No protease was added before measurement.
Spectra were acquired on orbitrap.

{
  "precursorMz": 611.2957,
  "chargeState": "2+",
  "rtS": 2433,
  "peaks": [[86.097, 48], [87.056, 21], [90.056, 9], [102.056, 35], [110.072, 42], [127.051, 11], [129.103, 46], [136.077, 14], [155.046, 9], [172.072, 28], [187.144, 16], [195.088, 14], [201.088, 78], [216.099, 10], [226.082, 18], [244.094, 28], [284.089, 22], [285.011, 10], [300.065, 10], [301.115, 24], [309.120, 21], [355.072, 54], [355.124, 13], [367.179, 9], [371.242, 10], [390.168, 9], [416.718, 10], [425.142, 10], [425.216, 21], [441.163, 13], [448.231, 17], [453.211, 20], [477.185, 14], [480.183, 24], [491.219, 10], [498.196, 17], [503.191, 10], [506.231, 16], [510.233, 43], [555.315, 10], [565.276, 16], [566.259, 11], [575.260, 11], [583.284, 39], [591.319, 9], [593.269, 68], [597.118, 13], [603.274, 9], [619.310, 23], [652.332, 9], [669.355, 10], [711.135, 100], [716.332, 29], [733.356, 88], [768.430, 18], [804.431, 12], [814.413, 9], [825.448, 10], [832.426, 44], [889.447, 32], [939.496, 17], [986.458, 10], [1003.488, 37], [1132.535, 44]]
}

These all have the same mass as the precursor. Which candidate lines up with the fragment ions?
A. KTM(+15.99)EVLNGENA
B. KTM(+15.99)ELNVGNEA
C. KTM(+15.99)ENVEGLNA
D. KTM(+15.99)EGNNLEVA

The answer is B. Matched b and y ions by option: 7 for A, 12 for B, 4 for C and 3 for D.

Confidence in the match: 99%
Assignments: imm L/I 86.10 | imm N 87.06 | y(1) 90.06 | imm E 102.06 | y(2)-H2O 201.09 | internal GNE 301.12 | b(6)(2+) 367.18 | y(4) 390.17 | b(7)(2+) 416.72 | internal TM(+15.99)EL 491.22 | b(4) 506.23 | b(5)-CH4SO 555.32 | a(5) 591.32 | y(6) 603.27 | b(5) 619.31 | b(6)-CH4SO 669.36 | b(6)-NH3 716.33 | b(6) 733.36 | b(7)-CH4SO 768.43 | a(7) 804.43 | b(7)-H2O 814.41 | b(8)-CH4SO 825.45 | b(7) 832.43 | b(8) 889.45 | b(9)-CH4SO 939.50 | b(9)-NH3 986.46 | b(9) 1003.49 | b(10) 1132.54